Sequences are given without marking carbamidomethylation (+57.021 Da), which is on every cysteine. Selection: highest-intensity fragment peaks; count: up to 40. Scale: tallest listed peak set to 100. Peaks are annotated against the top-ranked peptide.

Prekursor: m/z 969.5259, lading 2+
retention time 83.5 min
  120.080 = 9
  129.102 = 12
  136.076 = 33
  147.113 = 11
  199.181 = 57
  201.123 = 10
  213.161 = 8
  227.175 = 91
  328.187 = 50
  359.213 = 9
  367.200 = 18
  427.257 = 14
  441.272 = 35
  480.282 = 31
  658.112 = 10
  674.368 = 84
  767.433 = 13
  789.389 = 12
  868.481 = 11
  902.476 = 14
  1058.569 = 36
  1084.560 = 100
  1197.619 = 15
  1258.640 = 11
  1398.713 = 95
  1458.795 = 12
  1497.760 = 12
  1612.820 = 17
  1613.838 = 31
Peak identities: 129.102 = y1-H2O, 136.076 = imm. Y, 147.113 = y1, 199.181 = a2, 213.161 = int LV, 227.175 = b2, 328.187 = int LVD, 367.200 = y3, 427.257 = int LVDV, 441.272 = b4, 480.282 = y4, 767.433 = y7, 868.481 = y8, 1084.560 = y10, 1197.619 = y11, 1398.713 = y13, 1458.795 = b14, 1497.760 = y14, 1612.820 = y15
Hits: {"ILVDVSNIDTTTSVLGYK": "99%"}
Modified residues: none
Elemental formula: C86H144N20O30
Calculated mass: 1937.0357 Da
Precursor mass error: +0.8 ppm
Explained intensity: 74%
Bonds covered: 11 of 17
Protein: (S)-2-hydroxy-acid oxidase (A0A3Q7HLC0)
Location: 56-73
Protein's organism: Solanum lycopersicum
Measured neutral mass: 1937.037 Da
Order not shown by the fragments: S6-N7, D9-T10, T12-V14, G16-Y17

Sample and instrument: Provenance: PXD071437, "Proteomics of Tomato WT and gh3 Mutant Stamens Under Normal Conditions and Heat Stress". organism=Solanum lycopersicum. Protease used: trypsin. Spectra from Q Exactive.